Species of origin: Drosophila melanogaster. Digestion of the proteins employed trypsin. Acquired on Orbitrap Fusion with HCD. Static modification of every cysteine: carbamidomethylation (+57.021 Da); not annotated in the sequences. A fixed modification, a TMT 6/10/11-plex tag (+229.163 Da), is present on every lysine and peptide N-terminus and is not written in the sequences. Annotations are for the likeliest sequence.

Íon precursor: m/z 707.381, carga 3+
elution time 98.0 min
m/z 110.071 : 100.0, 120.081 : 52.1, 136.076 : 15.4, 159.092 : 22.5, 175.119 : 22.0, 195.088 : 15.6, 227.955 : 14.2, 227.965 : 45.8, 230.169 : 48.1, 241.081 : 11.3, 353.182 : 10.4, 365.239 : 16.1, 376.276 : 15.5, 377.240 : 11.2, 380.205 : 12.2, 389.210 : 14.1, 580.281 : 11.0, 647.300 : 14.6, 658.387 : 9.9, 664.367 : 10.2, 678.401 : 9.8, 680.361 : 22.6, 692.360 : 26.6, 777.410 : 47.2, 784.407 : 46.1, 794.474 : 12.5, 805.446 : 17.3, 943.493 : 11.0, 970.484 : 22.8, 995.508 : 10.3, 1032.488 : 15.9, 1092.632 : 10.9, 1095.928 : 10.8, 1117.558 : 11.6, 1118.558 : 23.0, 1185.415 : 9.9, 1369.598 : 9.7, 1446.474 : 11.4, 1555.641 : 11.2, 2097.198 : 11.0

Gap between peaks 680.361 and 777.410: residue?
The peaks are 97.049 apart, matching proline (P) with residue mass 97.053.

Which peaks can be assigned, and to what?
- y1, 376.28
- y4, 680.36
- y5, 777.41
- y5++, 389.21
- b4, 784.41
- b5, 970.48
- b6, 1117.56
- y5-H2O++, 380.21
- imm(F), 120.08
- imm(Y), 136.08
- imm(W), 159.09
- tag ion, 230.17

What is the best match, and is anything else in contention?
1. LYYDWFLIPGSCK	very high

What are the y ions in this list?
y1, y4 and y5.

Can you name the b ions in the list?
b4, b5 and b6.

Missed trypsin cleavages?
None present.